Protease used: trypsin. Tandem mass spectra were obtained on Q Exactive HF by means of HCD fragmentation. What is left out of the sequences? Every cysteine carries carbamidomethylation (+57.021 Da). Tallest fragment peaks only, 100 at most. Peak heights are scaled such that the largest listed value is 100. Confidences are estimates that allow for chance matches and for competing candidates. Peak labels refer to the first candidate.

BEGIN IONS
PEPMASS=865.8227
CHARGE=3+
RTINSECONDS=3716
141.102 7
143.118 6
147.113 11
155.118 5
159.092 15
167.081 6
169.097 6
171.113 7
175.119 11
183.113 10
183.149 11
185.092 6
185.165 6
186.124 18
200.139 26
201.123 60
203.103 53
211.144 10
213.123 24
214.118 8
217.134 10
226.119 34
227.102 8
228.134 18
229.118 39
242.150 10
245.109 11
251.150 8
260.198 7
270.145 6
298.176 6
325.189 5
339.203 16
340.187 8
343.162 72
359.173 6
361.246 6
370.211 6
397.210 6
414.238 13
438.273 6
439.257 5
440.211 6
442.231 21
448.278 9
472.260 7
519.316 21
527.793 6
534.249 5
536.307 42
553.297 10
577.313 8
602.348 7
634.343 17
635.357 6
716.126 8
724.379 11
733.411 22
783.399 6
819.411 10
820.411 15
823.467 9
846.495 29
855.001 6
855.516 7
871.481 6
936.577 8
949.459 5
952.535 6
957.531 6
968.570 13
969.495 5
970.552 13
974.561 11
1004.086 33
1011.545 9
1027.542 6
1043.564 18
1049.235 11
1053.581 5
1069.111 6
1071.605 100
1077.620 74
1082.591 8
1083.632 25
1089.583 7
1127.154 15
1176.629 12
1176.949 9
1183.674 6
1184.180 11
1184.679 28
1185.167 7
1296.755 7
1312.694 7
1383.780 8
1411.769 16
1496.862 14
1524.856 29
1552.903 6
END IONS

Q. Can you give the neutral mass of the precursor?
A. Subtract 1.00728 from the m/z and multiply the result by 3: 2594.446 Da.

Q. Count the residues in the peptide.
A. The peptide has 24 residues.

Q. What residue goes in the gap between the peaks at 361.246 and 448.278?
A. The spacing comes out at 87.032. That corresponds to serine (S), residue mass 87.032.

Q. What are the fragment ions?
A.
internal PA-28 141.102
y1 147.113
internal PA 169.097
internal LP-28 183.149
internal NV-28 186.124
internal LN-28 200.139
a2 201.123
internal LP 211.144
internal NV 214.118
internal PQ 226.119
internal LN 228.134
b2 229.118
internal QL 242.150
y2 260.198
internal PAT 270.145
internal LPQ 339.203
b3 343.162
y3 361.246
a4 414.238
internal VLPQ 438.273
b4 442.231
y4 448.278
y5 519.316
y10-17^2 527.793
y10^2 536.307
internal PQLVD 553.297
y6 634.343
y7 733.411
y8 846.495
y16^2 855.001
y9-17 957.531
y18^2 968.570
y9 974.561
y19^2 1004.086
b9 1043.564
y20-17^2 1069.111
y10 1071.605
y20^2 1077.620
y21^2 1127.154
y22^2 1184.180
y11 1184.679
b12 1312.694
a13 1383.780
b13 1411.769
a14 1496.862
b14 1524.856
y15 1552.903

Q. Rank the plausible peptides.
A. DLNVFANLRPATVLPQLVDASTLK (99%)

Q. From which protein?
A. 3-isopropylmalate dehydrogenase 3, chloroplastic (IMDH3, Q9SA14), residues 139 to 162 (not unique: other genes encoding it, 4).